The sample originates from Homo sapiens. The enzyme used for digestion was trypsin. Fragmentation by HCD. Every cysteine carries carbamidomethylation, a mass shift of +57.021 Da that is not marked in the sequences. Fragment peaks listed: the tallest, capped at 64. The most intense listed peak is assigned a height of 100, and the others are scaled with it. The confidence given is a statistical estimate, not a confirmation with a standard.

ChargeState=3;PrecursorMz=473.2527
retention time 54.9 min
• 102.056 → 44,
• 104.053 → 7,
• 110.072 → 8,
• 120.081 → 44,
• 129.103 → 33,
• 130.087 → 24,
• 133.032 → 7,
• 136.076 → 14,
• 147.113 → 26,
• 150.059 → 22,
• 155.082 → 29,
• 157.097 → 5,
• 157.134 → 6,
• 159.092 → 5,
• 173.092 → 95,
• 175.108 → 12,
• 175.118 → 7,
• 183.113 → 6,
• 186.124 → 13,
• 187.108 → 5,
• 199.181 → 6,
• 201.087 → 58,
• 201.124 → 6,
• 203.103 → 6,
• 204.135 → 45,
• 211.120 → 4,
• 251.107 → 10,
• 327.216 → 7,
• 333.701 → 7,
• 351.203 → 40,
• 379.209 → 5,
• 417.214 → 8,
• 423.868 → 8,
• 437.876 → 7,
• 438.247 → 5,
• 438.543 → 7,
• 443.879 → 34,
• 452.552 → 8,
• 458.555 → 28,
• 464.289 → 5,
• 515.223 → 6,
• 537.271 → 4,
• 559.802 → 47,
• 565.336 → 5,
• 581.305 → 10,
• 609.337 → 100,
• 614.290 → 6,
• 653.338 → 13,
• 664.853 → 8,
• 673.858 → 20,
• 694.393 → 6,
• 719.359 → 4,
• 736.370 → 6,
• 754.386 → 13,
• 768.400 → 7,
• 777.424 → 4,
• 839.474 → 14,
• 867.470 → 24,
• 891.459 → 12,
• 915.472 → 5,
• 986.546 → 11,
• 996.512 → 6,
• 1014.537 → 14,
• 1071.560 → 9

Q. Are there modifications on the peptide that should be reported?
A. Yes, modified as follows: deamidation on Q2.

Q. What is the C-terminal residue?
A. Lysine, K.

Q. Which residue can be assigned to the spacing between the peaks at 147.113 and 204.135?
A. The interval measures 57.022 and matches glycine (G), residue mass 57.021.

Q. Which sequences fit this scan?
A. AQ(deam)VARPGGDTIFGK
Certainty: 0.99

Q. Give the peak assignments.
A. y12²⁺ = 609.337 | a2 = 173.092 | b2 = 201.087 | y11²⁺ = 559.802 | y2 = 204.135 | imm F = 120.081 | y3 = 351.203 | y1-H2O = 129.103 | int PG = 155.082 | y1 = 147.113 | y1-NH3 = 130.087 | y13²⁺ = 673.858 | y2-H2O = 186.124 | y9 = 891.459 | y13-H2O²⁺ = 664.853 | int VAR = 327.216 | y5 = 565.336 | y2-NH3 = 187.108 | y4 = 464.289